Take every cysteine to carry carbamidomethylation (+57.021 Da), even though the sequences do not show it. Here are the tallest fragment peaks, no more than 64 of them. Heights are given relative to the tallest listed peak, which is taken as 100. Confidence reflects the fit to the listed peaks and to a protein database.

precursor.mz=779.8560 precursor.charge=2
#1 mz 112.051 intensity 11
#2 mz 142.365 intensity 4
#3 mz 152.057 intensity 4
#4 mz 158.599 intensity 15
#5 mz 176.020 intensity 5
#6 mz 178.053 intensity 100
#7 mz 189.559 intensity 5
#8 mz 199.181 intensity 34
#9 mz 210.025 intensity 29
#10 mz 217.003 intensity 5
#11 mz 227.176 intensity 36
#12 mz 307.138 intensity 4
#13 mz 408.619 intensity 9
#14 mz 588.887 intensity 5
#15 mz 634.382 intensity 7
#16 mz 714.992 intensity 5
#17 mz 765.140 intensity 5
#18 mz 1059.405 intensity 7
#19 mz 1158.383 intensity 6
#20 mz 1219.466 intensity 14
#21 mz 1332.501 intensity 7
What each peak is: a_2 (199.181), b_2 (227.176), y_2 (307.138), y_10 (1059.405), y_11 (1219.466)
Candidate: IILCTGDM[Oxidation]GFGACK, 90%
Error: -1.0 ppm; Intensity explained: 30%; Backbone bonds with an ion: 4 of 13; Organism: Escherichia coli; Residues whose order the peaks leave open: T5-A12, C13-K14

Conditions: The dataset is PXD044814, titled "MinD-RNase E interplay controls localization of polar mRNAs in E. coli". Sample origin: Escherichia coli. The study asks which proteins localize E. coli mRNAs to the cell poles. Polar transcripts tagged with MS2 binding sites, or an untagged binding-site control, were expressed in a minicell-producing strain. Proteins bound to MS2-GFP were pulled down from purified minicells with anti-GFP and identified by LC-MS/MS. Experimental condition: strain: chi1488 (minicell-producing); material: minicells (cell poles); extract: anti-GFP pull-down of MS2-GFP-bound RNA, on-bead tryptic digest. Proteins were cut into peptides with trypsin. For these measurements the instrument was Q Exactive Plus. Fragment m/z values are singly charged equivalents where a charge could be assigned, and as recorded otherwise.